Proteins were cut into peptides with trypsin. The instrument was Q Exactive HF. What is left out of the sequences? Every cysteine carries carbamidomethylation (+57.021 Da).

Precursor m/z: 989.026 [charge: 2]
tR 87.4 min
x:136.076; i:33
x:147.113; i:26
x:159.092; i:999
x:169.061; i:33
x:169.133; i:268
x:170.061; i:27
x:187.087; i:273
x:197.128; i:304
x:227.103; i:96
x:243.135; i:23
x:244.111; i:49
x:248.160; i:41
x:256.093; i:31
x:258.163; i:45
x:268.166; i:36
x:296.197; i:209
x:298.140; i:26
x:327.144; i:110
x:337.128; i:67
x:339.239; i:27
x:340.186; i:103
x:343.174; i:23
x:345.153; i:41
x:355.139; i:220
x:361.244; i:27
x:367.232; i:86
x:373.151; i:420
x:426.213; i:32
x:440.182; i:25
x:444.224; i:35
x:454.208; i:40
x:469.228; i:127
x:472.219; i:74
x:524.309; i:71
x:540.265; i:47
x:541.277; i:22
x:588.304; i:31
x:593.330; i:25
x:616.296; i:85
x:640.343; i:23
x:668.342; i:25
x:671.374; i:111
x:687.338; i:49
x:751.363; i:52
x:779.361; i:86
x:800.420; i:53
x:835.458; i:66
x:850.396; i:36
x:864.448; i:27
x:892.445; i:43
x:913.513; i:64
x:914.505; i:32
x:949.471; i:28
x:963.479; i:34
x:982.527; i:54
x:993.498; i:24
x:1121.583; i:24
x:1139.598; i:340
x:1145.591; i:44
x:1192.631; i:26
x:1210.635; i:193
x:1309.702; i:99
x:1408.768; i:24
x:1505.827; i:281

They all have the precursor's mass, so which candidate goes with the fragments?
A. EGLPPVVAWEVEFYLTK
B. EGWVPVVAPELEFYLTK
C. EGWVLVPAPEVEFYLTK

Option B, EGWVPVVAPELEFYLTK.

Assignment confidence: confident, 99%
Fragment annotation: immonium Y = 136.08, y1 = 147.11, immonium W = 159.09, b2-H2O = 169.06, int(VP-CO) = 169.13, int(VP) = 197.13, int(PE) = 227.10, int(EL) = 243.14, y2 = 248.16, int(VAP) = 268.17, int(VPV) = 296.20, int(APE) = 298.14, int(PEL) = 340.19, int(GWV) = 343.17, a3 = 345.15, b3-H2O = 355.14, y3 = 361.24, int(PVVA) = 367.23, b3 = 373.15, int(EFY) = 440.18, a4 = 444.22, b4-H2O = 454.21, int(PELE) = 469.23, b4 = 472.22, y4 = 524.31, int(PVVAPE) = 593.33, int(PELEF) = 616.30, a6 = 640.34, b6 = 668.34, y5 = 671.37, int(PELEFY) = 779.36, y6 = 800.42, y9-H2O = 1121.58, y9 = 1139.60, y10-H2O = 1192.63, y10 = 1210.64, y11 = 1309.70, y12 = 1408.77, y13 = 1505.83